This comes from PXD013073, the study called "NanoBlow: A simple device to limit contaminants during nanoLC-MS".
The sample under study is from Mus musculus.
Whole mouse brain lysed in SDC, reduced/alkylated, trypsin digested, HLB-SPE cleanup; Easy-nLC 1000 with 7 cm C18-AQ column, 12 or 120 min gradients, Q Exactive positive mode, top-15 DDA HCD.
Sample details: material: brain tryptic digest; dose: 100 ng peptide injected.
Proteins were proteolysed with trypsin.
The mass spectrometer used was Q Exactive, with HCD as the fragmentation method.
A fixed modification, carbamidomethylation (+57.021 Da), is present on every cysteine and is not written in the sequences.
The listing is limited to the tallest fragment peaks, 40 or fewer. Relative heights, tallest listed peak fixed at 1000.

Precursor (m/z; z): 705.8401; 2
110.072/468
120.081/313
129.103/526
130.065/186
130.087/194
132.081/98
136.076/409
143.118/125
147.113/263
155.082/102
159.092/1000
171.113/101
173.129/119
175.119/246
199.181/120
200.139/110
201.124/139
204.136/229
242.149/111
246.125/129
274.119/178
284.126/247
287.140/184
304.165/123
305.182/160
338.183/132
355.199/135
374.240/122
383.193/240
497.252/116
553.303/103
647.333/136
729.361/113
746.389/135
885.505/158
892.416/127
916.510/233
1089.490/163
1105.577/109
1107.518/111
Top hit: SLHYVEYQSWV
Probability correct: 0.99
Precursor mass error: +2.9 ppm
Bond coverage: 5 of 10
Source protein: Amino acid transporter (RP23-163L4.1-010, A2APM8)
Taxon: Mus musculus
Precursor neutral mass: 1409.666 Da
Annotation:
110.072,H immonium
136.076,Y immonium
159.092,W immonium
173.129,a2
201.124,b2
304.165,y2
338.183,b3
729.361,b6
892.416,b7
1089.490,b9-H2O
1107.518,b9